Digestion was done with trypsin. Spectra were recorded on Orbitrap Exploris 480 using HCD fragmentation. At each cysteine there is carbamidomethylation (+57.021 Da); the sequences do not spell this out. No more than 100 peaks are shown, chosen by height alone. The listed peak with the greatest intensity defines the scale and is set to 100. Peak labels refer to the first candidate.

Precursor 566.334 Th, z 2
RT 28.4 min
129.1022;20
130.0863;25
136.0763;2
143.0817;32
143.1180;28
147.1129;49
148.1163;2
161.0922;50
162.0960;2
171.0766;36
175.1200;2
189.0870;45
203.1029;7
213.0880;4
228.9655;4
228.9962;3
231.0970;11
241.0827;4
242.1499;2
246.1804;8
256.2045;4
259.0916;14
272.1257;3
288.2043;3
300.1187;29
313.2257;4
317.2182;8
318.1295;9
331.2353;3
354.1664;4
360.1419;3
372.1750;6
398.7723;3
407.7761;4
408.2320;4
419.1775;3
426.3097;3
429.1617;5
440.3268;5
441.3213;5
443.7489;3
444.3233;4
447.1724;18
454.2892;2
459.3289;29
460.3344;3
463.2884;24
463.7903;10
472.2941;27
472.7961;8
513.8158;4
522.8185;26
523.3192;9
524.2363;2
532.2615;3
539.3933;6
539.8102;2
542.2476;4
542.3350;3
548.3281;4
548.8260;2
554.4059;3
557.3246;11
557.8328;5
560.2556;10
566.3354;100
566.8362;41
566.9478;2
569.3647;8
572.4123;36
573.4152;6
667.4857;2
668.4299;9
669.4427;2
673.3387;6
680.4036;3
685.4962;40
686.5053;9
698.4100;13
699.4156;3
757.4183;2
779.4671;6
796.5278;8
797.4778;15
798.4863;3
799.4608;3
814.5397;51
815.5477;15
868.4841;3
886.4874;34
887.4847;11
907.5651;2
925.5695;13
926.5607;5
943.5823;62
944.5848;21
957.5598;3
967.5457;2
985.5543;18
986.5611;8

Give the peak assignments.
{"147.1129": "y1 +K", "246.1804": "y2 +V", "317.2182": "y3 +A", "459.3289": "y4 +K(me)", "572.4123": "y5 +I", "685.4962": "y6 +L", "814.5397": "y7 +E", "407.7761": "y7++", "943.5823": "y8 +E", "472.2941": "y8++", "522.8185": "y9++ +T", "189.0870": "b2 +ST", "318.1295": "b3 +E", "447.1724": "b4 +E", "560.2556": "b5 +L", "673.3387": "b6 +I", "408.2320": "b7++ +K(me)", "886.4874": "b8 +A", "443.7489": "b8++", "985.5543": "b9 +V", "129.1022": "y1-H2O", "130.0863": "y1-NH3", "441.3213": "y4-H2O", "796.5278": "y7-H2O", "398.7723": "y7-H2O++", "925.5695": "y8-H2O", "926.5607": "y8-NH3", "463.2884": "y8-H2O++", "513.8158": "y9-H2O++", "171.0766": "b2-H2O", "300.1187": "b3-H2O", "429.1617": "b4-H2O", "542.2476": "b5-H2O", "868.4841": "b8-H2O", "967.5457": "b9-H2O", "161.0922": "a2", "419.1775": "a4", "532.2615": "a5", "957.5598": "a9", "557.3246": "p-H2O++", "566.3354": "p++", "203.1029": "int TE-CO", "213.0880": "int TE-H2O", "231.0970": "int TE", "241.0827": "int EE-H2O", "259.0916": "int EE", "313.2257": "int K(me)AV", "354.1664": "int EEL-H2O", "360.1419": "int TEE", "372.1750": "int EEL", "426.3097": "int IK(me)AV", "148.1163": "y1 M+1", "162.0960": "a2 M+1", "460.3344": "y4 M+1", "463.7903": "y8-H2O++ M+1", "472.7961": "y8++ M+1", "523.3192": "y9++ M+1", "566.8362": "p++ M+1", "573.4152": "y5 M+1", "686.5053": "y6 M+1", "815.5477": "y7 M+1", "887.4847": "b8 M+1", "944.5848": "y8 M+1", "986.5611": "b9 M+1"}

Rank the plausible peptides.
STEELIK(me)AVK (good)

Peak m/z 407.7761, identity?
m/z 407.7761 is due to y7++, that is, the last 7 residues (ELIKAVK), charge 2+.

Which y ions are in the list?
y1, y2, y3, y4, y5, y6, y7, y8 and y9.